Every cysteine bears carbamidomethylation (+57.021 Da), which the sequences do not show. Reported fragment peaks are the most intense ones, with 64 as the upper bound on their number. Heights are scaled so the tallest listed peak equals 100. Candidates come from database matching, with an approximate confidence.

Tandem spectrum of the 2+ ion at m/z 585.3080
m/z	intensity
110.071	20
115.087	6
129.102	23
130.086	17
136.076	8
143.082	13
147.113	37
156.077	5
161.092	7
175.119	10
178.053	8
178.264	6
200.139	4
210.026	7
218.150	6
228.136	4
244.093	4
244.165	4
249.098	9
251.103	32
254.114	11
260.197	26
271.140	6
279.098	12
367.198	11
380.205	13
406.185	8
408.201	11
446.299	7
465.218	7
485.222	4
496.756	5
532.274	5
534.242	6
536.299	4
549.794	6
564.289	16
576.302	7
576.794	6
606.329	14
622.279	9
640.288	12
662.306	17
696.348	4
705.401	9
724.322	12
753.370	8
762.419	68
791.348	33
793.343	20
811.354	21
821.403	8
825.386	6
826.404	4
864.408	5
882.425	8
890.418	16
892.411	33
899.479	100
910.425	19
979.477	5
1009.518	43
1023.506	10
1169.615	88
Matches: {"AAQHGVCSVLK": "99%"}
Formula: C49H84N16O15S
Theoretical neutral mass: 1168.6023 Da
Mass error: -0.7 ppm
Cleavages seen: 10 of 10
Source protein: RRP12-like protein (Rrp12, Q6P5B0)
Organism: Mus musculus
Precursor neutral mass: 1168.601 Da
Residues whose order the peaks leave open: none
Ions assigned: {"110.071": "H immonium", "115.087": "a2", "129.102": "y1-H2O", "130.086": "y1-NH3", "143.082": "b2", "147.113": "y1", "254.114": "b3-NH3", "260.197": "y2", "271.140": "b3", "380.205": "a4", "406.185": "b8^2", "408.201": "b4", "446.299": "y4", "465.218": "b5", "549.794": "y10^2", "564.289": "b6", "576.302": "precursor-H2O^2", "576.794": "precursor-NH3^2", "606.329": "y5", "705.401": "y6", "724.322": "b7", "762.419": "y7", "793.343": "b8-H2O", "811.354": "b8", "882.425": "a9", "892.411": "b9-H2O", "899.479": "y8", "910.425": "b9", "1009.518": "y9-H2O", "1023.506": "b10", "1169.615": "precursor"}

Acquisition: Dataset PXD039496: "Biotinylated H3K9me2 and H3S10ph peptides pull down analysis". The biological material was derived from Mus musculus. Sample conditions: strain: EGFP-SSC cell line; material: spermatogonial stem cell lysate; time: 48 h differentiation co-culture; extract: biotin-streptavidin peptide pull-down, on-bead digest. Protein cleavage by trypsin. Acquired on Orbitrap Fusion Lumos. Charge deconvolution was applied to those fragments whose charge was readable.